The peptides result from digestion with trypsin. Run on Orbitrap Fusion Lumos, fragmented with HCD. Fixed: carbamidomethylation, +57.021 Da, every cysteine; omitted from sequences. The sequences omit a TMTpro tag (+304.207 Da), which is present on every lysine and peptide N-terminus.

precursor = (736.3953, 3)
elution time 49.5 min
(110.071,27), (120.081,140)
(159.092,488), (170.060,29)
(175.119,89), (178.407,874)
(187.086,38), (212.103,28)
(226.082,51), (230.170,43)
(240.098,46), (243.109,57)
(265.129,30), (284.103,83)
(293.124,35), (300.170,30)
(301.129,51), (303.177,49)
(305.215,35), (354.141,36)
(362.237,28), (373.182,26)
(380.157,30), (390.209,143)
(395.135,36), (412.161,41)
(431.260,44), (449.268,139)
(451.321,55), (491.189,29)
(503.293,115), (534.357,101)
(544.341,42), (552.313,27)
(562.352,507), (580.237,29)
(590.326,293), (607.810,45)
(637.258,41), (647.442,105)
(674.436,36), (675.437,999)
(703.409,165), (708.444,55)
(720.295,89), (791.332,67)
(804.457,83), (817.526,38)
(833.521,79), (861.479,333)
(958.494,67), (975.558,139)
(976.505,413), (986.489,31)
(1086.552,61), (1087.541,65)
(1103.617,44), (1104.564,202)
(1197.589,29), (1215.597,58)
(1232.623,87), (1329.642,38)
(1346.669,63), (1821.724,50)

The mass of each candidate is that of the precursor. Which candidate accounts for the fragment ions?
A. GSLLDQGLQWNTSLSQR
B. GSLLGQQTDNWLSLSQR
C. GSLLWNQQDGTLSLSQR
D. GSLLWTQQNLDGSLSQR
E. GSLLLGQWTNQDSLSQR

C, namely GSLLWNQQDGTLSLSQR. Count the b and y ions that match: 11 for A, 10 for B, 18 for C, 10 for D and 9 for E.

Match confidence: high
Fragment assignments: 175.119 y_1, 303.177 y_2, 390.209 y_3, 503.293 y_4, 590.326 y_5, 703.409 y_6, 804.457 y_7, 861.479 y_8, 976.505 y_9, 1104.564 y_10, 1232.623 y_11, 1346.669 y_12, 362.237 b_1, 449.268 b_2, 562.352 b_3, 675.437 b_4, 975.558 b_6, 1103.617 b_7, 373.182 y_3-NH3, 958.494 y_9-H2O, 1086.552 y_10-H2O, 1087.541 y_10-NH3, 1215.597 y_11-NH3, 607.810 y_11-H2O^2, 1329.642 y_12-NH3, 431.260 b_2-H2O, 544.341 b_3-H2O, 534.357 a_3, 647.442 a_4, 243.109 internal-NQ, 300.170 internal-LW, 301.129 internal-WN, 159.092 immonium W, 305.215 whole tag